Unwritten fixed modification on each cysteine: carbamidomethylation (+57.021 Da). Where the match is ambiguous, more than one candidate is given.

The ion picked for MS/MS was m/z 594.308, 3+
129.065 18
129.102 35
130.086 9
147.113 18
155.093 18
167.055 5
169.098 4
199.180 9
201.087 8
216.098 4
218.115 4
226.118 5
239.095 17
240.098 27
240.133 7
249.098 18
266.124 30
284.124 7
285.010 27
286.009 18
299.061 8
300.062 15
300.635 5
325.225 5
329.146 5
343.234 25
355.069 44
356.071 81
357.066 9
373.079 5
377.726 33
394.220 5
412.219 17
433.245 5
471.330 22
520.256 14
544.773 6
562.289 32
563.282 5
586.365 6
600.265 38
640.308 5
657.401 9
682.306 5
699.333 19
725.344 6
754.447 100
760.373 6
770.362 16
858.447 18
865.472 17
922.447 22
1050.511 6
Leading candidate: [Acetyl]-AEKNDVAEQPADKPVK
P(correct): 0.99
Other contenders: none found
Chemical formula: C76H125N21O28 | Intensity explained: 44% | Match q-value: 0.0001
Fragment ions: y1-18 (129.10), y1-17 (130.09), y1 (147.11), int PAD (284.12), b5^2 (300.64), y3-18 (325.23), int NDV (329.15), y3 (343.23), y7^2 (377.73), int PADK (412.22), y8-17^2 (433.25), y4 (471.33), y5 (586.37), b5 (600.27), y6 (657.40), b6-17 (682.31), b6 (699.33), y7 (754.45), b7 (770.36), y8-17 (865.47)

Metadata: The material is from Caenorhabditis elegans. Young adult worms sonicated in PTS buffer; biotinylated proteins enriched on streptavidin agarose; reduced, alkylated, trypsin digested, detergent removed, C18 desalted. Sample details: material: whole animals, neuronal proteins labelled by TurboID; genotype: pkc-1(nj3) loss of function; pan-neuronal TurboID; time: young adult; extract: streptavidin-enriched proteins, total peptides. Cleaved with trypsin. Instrument used: Q Exactive HF. Fragmentation used: HCD.